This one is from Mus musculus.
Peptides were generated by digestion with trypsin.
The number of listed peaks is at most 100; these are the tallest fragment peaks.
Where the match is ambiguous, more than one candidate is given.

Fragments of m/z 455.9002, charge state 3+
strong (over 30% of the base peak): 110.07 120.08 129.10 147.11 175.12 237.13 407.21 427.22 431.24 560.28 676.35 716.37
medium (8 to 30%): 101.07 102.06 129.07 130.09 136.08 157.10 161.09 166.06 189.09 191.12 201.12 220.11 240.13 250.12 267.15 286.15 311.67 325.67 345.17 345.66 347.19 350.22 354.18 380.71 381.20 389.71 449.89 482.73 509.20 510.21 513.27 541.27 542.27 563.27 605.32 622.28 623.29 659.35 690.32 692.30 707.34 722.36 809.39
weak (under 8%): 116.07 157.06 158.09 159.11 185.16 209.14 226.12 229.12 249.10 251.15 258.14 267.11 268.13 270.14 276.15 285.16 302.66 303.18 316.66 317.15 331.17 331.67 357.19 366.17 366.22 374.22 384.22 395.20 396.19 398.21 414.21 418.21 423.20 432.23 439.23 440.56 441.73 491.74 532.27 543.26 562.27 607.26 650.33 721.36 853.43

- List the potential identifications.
  * (fo)-QKVEHGVEGAQR - 0.90

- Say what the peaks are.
  175.12 → y1
303.18 → y2
374.22 → y3
431.24 → y4
560.28 → y5
659.35 → y6
716.37 → y7
853.43 → y8
427.22 → y8^2
491.74 → y9^2
541.27 → y10^2
605.32 → y11^2
157.06 → b1
285.16 → b2
384.22 → b3
513.27 → b4
650.33 → b5
325.67 → b5^2
707.34 → b6
354.18 → b6^2
158.09 → y1-NH3
286.15 → y2-NH3
357.19 → y3-NH3
414.21 → y4-NH3
542.27 → y5-H2O
418.21 → y8-H2O^2
482.73 → y9-H2O^2
267.15 → b2-H2O
268.13 → b2-NH3
316.66 → b5-H2O^2
317.15 → b5-NH3^2
690.32 → b6-NH3
345.17 → b6-H2O^2
345.66 → b6-NH3^2
129.07 → a1
449.89 → parent-H2O^3
129.10 → int. GV-CO
157.10 → int. GV
201.12 → int. VE-CO
229.12 → int. VE
249.10 → int. EH-H2O
267.11 → int. EH
366.17 → int. VEH
423.20 → int. VEHG
101.07 → imm Q
102.06 → imm E
110.07 → imm H